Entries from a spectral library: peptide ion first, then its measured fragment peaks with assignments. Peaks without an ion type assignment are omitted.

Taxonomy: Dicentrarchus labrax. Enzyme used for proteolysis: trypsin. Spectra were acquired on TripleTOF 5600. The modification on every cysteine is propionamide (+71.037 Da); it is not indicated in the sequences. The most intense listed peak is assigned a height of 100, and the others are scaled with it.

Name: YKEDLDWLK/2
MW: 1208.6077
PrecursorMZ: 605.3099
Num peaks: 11
136.075 14 imm Y
292.169 31 b2
446.277 8 y3
523.769 20 y8++
561.302 13 y4
674.379 17 y5
764.349 8 b6
789.400 34 y6
900.464 8 y7-H2O
918.455 100 y7
1063.506 11 b8
Assignment confidence: secure

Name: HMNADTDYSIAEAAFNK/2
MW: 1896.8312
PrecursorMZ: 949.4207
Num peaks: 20
129.102 4 y1-H2O
261.161 11 y2
269.108 35 b2
365.139 9 b3-H2O
408.231 11 y3
569.221 9 b5
679.336 7 y6
750.390 19 y7
785.287 13 b7
940.916 11 parent-NH3++
1017.366 7 b9-H2O
1035.381 9 b9
1113.561 7 y10
1130.463 7 b10-H2O
1228.583 9 y11
1329.637 15 y12
1348.553 11 b12
1419.570 6 b13
1490.621 6 b14
1897.848 100 parent
Assignment confidence: secure

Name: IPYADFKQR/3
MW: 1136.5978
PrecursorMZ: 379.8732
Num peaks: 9
289.674 100 y4++
303.176 53 y2
431.270 22 y3
464.240 67 y7++
560.262 77 b5
693.372 45 y5
764.404 90 y6
927.475 89 y7
1024.521 37 y8
Assignment confidence: secure

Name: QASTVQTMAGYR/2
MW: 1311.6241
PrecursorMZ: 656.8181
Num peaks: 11
175.120 11 y1
287.133 18 b3
371.150 12 b4-NH3
470.220 21 b5-NH3
647.812 90 parent-H2O++
698.319 57 y6
808.367 14 y7-H2O
826.384 76 y7
925.452 37 y8
1113.532 100 y10
1184.566 11 y11
Assignment confidence: secure